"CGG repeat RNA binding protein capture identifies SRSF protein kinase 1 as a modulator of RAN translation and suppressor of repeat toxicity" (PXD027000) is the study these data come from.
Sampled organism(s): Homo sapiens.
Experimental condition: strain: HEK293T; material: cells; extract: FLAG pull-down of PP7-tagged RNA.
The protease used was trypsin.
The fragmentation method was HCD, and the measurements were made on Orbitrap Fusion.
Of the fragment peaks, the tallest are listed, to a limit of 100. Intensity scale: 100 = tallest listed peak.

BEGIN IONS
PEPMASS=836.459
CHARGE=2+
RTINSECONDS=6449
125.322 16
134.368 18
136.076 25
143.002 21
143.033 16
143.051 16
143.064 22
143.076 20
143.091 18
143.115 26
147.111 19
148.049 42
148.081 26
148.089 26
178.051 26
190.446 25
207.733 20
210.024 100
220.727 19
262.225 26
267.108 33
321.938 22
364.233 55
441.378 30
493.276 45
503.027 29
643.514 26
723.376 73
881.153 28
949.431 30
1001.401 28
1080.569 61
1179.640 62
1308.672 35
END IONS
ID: LLHEVQELTTEVEK[Label:2H(4)]
Reliability: moderate, 80%
Also possible: another sequence or form (very weak, 20%)
Precursor neutral mass: 1670.903 Da
Fragment ions: y9+ (1080.57), y10+ (1179.64), y11+ (1308.67), y12++ (723.38), b3+ (364.23), b4+ (493.28)